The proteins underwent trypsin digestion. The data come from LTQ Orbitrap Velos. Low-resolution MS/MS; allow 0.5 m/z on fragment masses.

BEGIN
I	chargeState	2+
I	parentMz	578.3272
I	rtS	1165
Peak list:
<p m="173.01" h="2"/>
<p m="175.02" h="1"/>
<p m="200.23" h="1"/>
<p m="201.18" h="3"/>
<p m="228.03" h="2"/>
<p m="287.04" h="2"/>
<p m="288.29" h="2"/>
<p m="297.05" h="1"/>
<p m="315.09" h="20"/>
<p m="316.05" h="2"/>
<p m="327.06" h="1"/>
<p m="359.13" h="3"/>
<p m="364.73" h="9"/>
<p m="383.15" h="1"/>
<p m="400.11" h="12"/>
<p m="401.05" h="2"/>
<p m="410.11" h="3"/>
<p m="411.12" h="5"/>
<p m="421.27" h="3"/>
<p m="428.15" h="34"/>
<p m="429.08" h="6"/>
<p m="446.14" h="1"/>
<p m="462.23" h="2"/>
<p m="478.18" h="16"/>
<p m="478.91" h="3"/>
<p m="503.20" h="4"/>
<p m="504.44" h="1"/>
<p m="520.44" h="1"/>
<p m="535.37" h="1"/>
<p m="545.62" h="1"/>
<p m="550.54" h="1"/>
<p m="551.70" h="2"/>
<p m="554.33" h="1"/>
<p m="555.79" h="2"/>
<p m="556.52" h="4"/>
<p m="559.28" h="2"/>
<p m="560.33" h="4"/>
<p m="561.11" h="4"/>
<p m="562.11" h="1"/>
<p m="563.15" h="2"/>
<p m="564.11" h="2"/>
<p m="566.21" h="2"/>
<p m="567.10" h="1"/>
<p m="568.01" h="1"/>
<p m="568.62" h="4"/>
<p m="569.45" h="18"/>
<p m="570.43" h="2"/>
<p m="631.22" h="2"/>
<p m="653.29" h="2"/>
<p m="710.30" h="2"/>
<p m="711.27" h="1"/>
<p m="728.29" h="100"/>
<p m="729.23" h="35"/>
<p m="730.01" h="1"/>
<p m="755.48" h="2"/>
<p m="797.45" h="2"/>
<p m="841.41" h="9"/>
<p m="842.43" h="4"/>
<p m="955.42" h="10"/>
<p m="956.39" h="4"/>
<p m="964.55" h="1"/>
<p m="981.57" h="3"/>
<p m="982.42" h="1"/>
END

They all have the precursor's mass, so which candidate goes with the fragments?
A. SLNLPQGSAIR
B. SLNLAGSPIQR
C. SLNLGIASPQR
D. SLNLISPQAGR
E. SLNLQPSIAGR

Pick A, SLNLPQGSAIR. Per candidate, the matched b and y ions number 19 for A, 12 for B, 12 for C, 11 for D and 14 for E.

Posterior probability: 99%
Fragment matches: 359.13 (y3) | 503.20 (y5) | 728.29 (y7) | 364.73 (y7^2) | 841.41 (y8) | 421.27 (y8^2) | 955.42 (y9) | 478.18 (y9^2) | 201.18 (b2) | 315.09 (b3) | 428.15 (b4) | 653.29 (b6) | 981.57 (b10) | 410.11 (b4-H2O) | 411.12 (b4-NH3) | 173.01 (a2) | 400.11 (a4) | 569.45 (precursor-H2O^2) | 729.23 (y7+i) | 842.43 (y8+i) | 956.39 (y9+i) | 982.42 (b10+i)